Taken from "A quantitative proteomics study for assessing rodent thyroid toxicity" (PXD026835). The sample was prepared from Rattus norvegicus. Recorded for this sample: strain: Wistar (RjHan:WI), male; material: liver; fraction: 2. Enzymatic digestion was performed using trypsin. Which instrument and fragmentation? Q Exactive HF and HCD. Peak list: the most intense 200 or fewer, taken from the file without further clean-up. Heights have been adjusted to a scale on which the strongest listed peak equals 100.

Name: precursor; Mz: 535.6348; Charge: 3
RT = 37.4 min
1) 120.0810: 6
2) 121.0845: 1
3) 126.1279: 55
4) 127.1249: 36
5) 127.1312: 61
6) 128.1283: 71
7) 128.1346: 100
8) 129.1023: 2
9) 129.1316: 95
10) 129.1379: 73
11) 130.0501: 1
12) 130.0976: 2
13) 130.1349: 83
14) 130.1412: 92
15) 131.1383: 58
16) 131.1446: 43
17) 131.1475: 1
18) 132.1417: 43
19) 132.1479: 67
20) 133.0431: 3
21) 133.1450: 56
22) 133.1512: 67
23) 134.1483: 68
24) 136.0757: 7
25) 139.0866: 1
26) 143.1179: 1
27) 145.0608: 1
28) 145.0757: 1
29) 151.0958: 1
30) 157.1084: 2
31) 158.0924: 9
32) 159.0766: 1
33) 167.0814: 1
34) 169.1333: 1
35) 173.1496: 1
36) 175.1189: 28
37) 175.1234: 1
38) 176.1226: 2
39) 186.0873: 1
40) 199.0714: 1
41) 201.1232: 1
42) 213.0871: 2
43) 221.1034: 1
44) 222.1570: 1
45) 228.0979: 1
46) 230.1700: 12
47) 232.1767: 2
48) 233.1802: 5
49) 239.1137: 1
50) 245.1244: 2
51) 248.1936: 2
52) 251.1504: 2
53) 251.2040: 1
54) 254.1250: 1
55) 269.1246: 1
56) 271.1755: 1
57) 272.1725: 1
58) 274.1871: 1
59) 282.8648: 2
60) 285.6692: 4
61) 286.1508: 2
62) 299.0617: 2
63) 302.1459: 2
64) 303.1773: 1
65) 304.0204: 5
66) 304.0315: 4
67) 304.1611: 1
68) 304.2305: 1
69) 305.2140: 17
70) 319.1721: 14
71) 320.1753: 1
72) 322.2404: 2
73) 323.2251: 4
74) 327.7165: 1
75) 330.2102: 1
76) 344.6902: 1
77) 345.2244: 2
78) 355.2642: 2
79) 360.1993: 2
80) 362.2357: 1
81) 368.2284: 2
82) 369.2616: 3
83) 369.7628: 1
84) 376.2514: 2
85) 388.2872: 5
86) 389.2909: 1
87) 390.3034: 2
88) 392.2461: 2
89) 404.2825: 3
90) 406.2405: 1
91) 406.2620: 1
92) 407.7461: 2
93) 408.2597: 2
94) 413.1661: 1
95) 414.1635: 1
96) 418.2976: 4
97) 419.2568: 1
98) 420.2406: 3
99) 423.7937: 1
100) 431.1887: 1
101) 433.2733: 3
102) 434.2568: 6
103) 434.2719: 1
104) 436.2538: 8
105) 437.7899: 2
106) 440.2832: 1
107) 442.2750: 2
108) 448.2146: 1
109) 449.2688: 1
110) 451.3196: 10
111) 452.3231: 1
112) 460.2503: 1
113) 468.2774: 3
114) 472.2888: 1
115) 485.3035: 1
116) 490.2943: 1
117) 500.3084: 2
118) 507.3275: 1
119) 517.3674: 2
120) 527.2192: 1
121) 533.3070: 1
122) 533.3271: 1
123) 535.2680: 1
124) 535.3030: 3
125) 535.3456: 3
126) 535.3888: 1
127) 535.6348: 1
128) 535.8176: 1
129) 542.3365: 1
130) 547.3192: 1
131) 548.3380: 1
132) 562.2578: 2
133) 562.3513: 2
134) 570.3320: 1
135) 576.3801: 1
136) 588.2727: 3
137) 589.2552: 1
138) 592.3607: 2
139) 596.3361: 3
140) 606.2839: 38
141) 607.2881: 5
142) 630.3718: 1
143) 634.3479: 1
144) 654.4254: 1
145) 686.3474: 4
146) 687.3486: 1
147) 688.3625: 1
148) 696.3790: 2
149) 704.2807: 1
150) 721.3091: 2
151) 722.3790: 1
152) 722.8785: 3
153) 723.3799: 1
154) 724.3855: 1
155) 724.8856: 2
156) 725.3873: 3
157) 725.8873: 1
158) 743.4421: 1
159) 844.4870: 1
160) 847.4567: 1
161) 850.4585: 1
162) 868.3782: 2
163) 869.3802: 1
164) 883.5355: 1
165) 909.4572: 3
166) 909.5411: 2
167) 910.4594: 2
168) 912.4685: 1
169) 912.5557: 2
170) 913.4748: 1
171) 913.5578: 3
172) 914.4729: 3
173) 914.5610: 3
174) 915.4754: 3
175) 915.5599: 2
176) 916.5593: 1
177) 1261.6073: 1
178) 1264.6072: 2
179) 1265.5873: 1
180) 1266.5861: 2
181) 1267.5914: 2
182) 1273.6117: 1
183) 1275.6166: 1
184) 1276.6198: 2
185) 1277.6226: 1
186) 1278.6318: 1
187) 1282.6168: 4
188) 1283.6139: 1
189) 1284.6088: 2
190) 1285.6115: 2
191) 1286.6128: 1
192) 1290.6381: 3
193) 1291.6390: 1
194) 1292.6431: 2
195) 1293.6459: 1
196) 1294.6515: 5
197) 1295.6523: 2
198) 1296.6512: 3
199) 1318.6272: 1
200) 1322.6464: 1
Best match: [TMTpro]-K[TMTpro]FDGTEGSR
Certainty: 99%
Modifications: a TMTpro tag on the N-terminus and a TMTpro tag on K1
Calculated mass: 1603.8815 Da
Precursor error: +0.7 ppm
Bonds covered: 6 of 8
Precursor neutral mass: 1603.883 Da
Order not shown by the fragments: G4-T5, G7-S8
Peak identities: 128.1346 reporter ion, 129.1316 reporter ion, 130.1412 reporter ion, 130.1349 reporter ion, 129.1379 reporter ion, 128.1283 reporter ion, 134.1483 reporter ion, 132.1479 reporter ion, 133.1512 reporter ion, 127.1312 reporter ion, 131.1383 reporter ion, 133.1450 reporter ion, 126.1279 reporter ion, 132.1417 reporter ion, 131.1446 reporter ion, 606.2839 y6, 127.1249 reporter ion, 175.1189 y1, 305.2140 whole tag, 319.1721 y3, 158.0924 y1-NH3, 120.0810 immonium F, 607.2881 y6 isotope, 369.2616 b1++, 588.2727 y6-H2O, 721.3091 y7, 302.1459 y3-NH3, 245.1244 y2-NH3, 176.1226 y1 isotope, 868.3782 y8, 500.3084 b3++, 157.1084 y1-H2O, 431.1887 y4-NH3, 131.1475 reporter ion, 535.6348 p+++, 369.7628 b1++ isotope, 448.2146 y4, 121.0845 immonium F isotope, 320.1753 y3 isotope, 589.2552 y6-NH3, 704.2807 y7-NH3, 869.3802 y8 isotope